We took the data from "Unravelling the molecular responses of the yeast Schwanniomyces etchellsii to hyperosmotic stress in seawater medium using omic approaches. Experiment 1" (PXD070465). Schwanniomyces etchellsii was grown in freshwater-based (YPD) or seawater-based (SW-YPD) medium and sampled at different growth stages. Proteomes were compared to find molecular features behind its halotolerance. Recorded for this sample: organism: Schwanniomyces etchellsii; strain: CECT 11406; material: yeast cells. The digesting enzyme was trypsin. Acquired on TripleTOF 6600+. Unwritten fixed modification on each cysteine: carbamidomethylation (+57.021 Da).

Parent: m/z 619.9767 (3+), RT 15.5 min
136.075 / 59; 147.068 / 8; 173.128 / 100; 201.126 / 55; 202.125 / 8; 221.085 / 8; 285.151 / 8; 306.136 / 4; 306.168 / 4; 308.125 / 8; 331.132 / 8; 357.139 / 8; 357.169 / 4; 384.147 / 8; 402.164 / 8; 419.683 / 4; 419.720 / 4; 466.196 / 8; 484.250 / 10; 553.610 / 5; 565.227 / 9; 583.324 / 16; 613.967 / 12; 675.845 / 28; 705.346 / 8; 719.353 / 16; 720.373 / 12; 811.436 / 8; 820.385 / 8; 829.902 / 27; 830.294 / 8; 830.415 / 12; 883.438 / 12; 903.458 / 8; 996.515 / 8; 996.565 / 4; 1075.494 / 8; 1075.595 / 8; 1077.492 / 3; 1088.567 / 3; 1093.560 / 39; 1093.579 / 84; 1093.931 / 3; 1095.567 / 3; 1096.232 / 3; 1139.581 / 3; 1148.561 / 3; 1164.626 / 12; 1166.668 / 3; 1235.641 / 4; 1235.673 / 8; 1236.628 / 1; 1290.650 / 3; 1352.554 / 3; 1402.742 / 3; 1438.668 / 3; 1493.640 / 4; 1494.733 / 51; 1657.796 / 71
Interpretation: SLYGSDAAPLYHVHAEK
Estimated confidence: very strong
Chemical formula: C84H124N22O26 | Mass error: +1.4 ppm | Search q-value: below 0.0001 | Measured neutral mass: 1856.908 Da | Order not fixed by the main ion series: S1-L2, H14-K17
Explained peaks:
173.13,a2
1093.58,y9
1657.80,y15
136.08,imm Y
201.13,b2
1494.73,y14
675.85,y12^2
583.32,y5
719.35,y13^2
613.97,precursor-H2O^3
720.37,y6
883.44,y7
1164.63,y10
484.25,y4
308.13,int(YGS)
820.39,y15-H2O^2
996.52,y8
1235.64,y11